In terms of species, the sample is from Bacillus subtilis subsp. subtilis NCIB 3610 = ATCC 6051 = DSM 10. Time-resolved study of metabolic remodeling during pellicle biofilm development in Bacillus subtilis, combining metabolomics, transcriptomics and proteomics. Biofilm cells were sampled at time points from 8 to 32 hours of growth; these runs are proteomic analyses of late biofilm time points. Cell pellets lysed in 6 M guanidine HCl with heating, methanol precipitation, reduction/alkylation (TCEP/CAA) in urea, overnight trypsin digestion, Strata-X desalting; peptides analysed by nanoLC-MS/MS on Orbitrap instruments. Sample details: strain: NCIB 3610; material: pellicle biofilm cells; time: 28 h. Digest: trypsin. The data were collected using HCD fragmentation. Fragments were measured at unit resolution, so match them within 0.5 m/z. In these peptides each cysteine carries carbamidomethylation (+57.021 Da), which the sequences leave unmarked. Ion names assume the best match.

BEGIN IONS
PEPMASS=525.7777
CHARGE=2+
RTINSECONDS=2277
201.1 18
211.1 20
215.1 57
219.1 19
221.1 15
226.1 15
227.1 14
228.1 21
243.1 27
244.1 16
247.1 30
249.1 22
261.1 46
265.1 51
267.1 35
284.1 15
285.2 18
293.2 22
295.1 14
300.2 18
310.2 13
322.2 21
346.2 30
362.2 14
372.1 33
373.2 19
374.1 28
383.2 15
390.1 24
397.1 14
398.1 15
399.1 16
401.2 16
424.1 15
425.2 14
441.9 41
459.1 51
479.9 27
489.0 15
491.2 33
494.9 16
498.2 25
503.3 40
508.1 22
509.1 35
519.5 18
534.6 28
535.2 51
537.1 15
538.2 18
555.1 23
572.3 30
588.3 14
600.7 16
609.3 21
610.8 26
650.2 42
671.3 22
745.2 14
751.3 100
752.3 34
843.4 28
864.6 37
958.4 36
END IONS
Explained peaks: 261.1 y2, 390.1 y3, 503.3 y4, 650.2 y5, 751.3 y6, 864.6 y7, 300.2 b3, 401.2 b4, 383.2 b4-H2O, 243.1 y2-H2O or y4-H2O(2+), 752.3 y6+i
ID: DAITFIENK, almost certain, 99%
Mods: none
Calculated monoisotopic mass: 1049.5393 Da
Error: +1.4 ppm
Matched intensity: 24%
Cleavages seen: 6 of 8
Protein match: Uncharacterized protein YyaL (yyaL, P37512)
Location: 447-455
Organism: Bacillus subtilis
Precursor neutral mass: 1049.541 Da
Order not fixed by the main ion series: D1-A2, N8-K9